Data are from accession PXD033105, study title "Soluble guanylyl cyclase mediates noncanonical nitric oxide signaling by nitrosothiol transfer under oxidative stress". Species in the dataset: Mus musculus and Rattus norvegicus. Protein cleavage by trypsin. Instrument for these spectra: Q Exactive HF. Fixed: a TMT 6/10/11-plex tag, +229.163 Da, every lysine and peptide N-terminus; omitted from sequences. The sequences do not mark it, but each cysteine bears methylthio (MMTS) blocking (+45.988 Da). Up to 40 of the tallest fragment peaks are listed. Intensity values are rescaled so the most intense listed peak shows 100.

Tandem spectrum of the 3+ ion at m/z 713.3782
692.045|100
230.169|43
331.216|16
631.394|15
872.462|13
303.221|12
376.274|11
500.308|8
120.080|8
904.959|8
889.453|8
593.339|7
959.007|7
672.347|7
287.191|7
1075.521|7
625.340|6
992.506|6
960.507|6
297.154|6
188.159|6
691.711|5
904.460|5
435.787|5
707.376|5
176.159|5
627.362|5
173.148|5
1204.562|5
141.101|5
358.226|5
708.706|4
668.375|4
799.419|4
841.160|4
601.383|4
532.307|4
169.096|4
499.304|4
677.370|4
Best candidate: TPAQFDADELRAAM(ox)K, confident
Mods: oxidation on M14
Formula: C87[13C]8H154N22[15N]2O29S
Mass error: -5.4 ppm
Cleavages seen: 7 of 14
Stretches of unproven order: P2-A3, F5-D6, A7-D8, L10-M14
Fragment annotation: 120.08 (immonium F), 230.17 (cleaved tag), 297.15 (internal PAQ), 303.22 (a1), 331.22 (b1), 376.27 (y1), 499.30 (b3), 500.31 (y7-CH4SO(2+)), 532.31 (y7(2+)), 593.34 (y9-CH4SO(2+)), 601.38 (y4-CH4SO), 625.34 (y9(2+)), 627.36 (b4), 692.05 (precursor-CH4SO(3+)), 707.38 (precursor-H2O(3+)), 872.46 (y14-CH4SO(2+)), 889.45 (b6), 904.46 (y14(2+)), 904.96 (y14(2+) 13C), 1075.52 (b8), 1204.56 (b9)